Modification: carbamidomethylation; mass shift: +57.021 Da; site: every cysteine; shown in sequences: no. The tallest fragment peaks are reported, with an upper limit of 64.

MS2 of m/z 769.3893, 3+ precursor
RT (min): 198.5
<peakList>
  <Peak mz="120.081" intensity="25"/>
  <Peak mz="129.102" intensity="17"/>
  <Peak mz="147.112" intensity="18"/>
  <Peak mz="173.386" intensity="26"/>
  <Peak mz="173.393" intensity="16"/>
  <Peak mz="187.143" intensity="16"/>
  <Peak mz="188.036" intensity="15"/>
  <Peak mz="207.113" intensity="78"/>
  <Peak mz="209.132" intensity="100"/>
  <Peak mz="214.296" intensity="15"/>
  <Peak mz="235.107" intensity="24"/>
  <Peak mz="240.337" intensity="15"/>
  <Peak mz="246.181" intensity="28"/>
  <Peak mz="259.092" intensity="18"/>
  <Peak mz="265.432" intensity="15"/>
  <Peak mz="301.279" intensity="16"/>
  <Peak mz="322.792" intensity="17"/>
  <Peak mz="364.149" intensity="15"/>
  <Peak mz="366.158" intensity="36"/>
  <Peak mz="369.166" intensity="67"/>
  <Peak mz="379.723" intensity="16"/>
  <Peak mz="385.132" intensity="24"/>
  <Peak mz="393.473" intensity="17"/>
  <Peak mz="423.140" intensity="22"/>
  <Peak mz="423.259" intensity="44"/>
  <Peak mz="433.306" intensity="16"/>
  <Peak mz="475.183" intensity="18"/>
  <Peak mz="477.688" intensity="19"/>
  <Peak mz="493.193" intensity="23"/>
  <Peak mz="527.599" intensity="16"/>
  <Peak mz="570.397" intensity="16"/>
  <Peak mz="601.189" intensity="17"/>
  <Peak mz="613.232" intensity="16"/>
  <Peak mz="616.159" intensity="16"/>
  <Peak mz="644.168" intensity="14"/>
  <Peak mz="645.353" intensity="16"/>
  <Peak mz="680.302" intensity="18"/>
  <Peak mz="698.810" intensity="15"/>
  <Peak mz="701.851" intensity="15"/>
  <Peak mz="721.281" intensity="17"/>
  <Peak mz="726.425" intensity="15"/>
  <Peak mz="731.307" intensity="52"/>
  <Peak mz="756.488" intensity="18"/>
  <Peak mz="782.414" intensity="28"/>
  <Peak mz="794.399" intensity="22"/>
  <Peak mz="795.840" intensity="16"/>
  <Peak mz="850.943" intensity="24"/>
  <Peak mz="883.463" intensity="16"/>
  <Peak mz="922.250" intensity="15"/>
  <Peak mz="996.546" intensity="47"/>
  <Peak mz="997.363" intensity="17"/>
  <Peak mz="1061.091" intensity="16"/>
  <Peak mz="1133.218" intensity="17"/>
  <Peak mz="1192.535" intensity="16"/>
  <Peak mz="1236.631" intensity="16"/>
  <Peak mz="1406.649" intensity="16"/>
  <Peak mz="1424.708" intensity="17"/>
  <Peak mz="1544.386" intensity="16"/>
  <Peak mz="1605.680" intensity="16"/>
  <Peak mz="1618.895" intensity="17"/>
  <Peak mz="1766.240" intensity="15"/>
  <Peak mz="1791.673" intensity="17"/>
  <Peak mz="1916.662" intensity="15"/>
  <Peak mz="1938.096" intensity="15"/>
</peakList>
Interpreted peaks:
y1 +K	147.112
y2 +V	246.181
y6	645.353
y7 +H	782.414
y9 +TI	996.546
y14^2	794.399
y15^2 +L	850.943
b2 +SF	235.107
b3 +E	364.149
b4 +E	493.193
y1-H2O	129.102
b4-H2O	475.183
a2	207.113
immonium F	120.081
Candidate: SFEELLEESFVTIHNGEVVK, probability 0.98
Precursor mass error: -0.7 ppm | Bond coverage: 10 of 19 | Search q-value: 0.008 | Observed mass: 2305.146 Da

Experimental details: Sample details: organism: human gut microbiota; material: fecal microbes (stool). The peptides result from digestion with trypsin. The spectra come from Orbitrap Fusion, and fragmentation was by HCD.